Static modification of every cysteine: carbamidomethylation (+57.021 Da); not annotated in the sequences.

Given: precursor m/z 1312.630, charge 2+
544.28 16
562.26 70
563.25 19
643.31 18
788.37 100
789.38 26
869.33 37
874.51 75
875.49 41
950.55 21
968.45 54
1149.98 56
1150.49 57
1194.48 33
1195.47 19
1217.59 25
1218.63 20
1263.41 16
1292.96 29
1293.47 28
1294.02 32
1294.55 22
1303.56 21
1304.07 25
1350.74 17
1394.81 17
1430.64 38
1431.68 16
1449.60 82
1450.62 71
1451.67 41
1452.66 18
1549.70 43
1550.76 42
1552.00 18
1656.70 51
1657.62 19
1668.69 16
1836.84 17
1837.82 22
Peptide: VPEPGCTKVPEPGCTKVPEPGCTK, 0.90
Mods: only the fixed ones; Calculated monoisotopic mass: 2623.2444 Da; Protein match: Small proline-rich protein 3 (SPRR3, Q9UBC9); Location: 61-84; Neutral mass: 2623.245 Da; Residues whose order the peaks leave open: V1-E3, P4-K8, P10-E11, P12-V17, P18-E19, P20-K24
Peak labels:
544.28 16 <y5-H2O>
562.26 70 <y5>
563.25 19 <y5 M+1>
643.31 18 <none>
788.37 100 <y7>
789.38 26 <y7 M+1>
869.33 37 <b8>
874.51 75 <none>
875.49 41 <none>
950.55 21 <b9-H2O>
968.45 54 <b9>
1149.98 56 <none>
1150.49 57 <y21^2>
1194.48 33 <b11>
1195.47 19 <b11 M+1>
1217.59 25 <none>
1218.63 20 <none>
1263.41 16 <none>
1292.96 29 <none>
1293.47 28 <none>
1294.02 32 <none>
1294.55 22 <none>
1303.56 21 <p-H2O^2>
1304.07 25 <none>
1350.74 17 <none>
1394.81 17 <none>
1430.64 38 <y13>
1431.68 16 <y13 M+1>
1449.60 82 <none>
1450.62 71 <none>
1451.67 41 <none>
1452.66 18 <none>
1549.70 43 <none>
1550.76 42 <none>
1552.00 18 <none>
1656.70 51 <y15>
1657.62 19 <y15 M+1>
1668.69 16 <none>
1836.84 17 <b17>
1837.82 22 <b17 M+1>

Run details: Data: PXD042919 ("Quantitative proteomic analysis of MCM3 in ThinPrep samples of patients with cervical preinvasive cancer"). Sample from Homo sapiens. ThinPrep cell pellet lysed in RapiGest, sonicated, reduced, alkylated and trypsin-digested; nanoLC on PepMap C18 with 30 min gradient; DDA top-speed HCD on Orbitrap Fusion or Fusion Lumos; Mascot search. Proteins were subjected to digestion with trypsin. Fragments were measured at unit resolution, so match them within 0.5 m/z.